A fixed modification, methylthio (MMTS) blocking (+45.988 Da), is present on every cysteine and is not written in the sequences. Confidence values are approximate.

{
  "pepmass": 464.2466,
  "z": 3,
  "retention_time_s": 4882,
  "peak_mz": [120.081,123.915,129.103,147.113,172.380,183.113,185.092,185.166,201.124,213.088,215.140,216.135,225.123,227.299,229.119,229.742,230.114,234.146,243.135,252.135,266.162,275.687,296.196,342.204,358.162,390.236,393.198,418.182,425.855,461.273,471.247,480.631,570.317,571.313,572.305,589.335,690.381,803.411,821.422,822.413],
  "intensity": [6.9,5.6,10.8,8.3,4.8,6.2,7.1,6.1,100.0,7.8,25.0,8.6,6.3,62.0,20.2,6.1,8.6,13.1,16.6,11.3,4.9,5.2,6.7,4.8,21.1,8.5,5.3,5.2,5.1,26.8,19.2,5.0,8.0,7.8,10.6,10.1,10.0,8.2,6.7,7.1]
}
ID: DIELVMTQAGVSK (0.99)
PTMs: none
Elemental formula: C59H103N15O21S
Precursor error: +0.4 ppm
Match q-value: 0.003
Neutral mass: 1389.718 Da
Peak assignments: 201.124 is a(2) | 461.273 is y(5) | 215.140 is int IE-CO | 358.162 is b(3) | 229.119 is b(2) | 471.247 is b(4) | 243.135 is int IE | 234.146 is y(2) | 129.103 is y(1)-H2O | 572.305 is y(6)-NH3 | 589.335 is y(6) | 690.381 is y(7) | 230.114 is int TQ | 216.135 is y(2)-H2O | 390.236 is y(4) | 147.113 is y(1) | 803.411 is y(8)-H2O | 570.317 is b(5) | 821.422 is y(8) | 225.123 is int IE-H2O | 342.204 is int ELV

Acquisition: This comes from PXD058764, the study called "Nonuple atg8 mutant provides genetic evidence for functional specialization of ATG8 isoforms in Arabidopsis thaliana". Sampled organism(s): Arabidopsis thaliana. Sample details: strain: Col-0; material: seedlings, 7-day-old; extract: streptavidin pull-down of biotinylated proteins, on-bead trypsin digest. The digest was prepared with trypsin. MS/MS on Orbitrap Exploris 480, fragmentation by HCD.